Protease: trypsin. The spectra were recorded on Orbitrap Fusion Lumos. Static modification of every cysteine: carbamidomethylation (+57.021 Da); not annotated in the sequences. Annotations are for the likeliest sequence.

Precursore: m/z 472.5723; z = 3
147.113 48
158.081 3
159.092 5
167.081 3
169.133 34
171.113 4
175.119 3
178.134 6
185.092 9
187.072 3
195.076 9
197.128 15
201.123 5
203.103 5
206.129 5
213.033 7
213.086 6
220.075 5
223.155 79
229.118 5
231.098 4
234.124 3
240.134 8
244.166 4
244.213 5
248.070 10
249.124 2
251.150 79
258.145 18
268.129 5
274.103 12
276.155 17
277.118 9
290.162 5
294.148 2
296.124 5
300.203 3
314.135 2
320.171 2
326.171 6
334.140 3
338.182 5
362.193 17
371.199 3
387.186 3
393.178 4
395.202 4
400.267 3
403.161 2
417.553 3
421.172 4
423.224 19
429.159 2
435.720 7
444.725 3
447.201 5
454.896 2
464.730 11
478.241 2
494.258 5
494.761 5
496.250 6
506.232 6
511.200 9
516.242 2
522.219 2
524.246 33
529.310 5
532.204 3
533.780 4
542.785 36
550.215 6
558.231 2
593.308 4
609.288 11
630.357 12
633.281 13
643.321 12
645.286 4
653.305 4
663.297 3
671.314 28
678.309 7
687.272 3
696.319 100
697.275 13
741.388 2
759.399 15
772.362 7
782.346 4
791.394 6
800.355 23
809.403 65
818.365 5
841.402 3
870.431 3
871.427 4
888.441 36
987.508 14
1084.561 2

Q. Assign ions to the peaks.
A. 147.113 y1 +K; 244.166 y2 +P; 400.267 y3 +R; 529.310 y4 +E; 630.357 y5 +T; 759.399 y6 +E; 888.441 y7 +E; 444.725 y7^2+; 987.508 y8 +V; 494.258 y8^2+; 1084.561 y9 +P; 542.785 y9^2+; 362.193 y9^3+; 593.308 y10^2+ +T; 231.098 b2 +ET; 741.388 y6-H2O; 371.199 y6-H2O^2+; 870.431 y7-H2O; 435.720 y7-H2O^2+; 533.780 y9-H2O^2+; 213.086 b2-H2O; 314.135 b3-H2O; 203.103 a2; 326.171 int PVE; 516.242 int ETER; 494.761 y8^2+ 13C

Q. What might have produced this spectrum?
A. ETTPVEETERPK
Assignment confidence: confident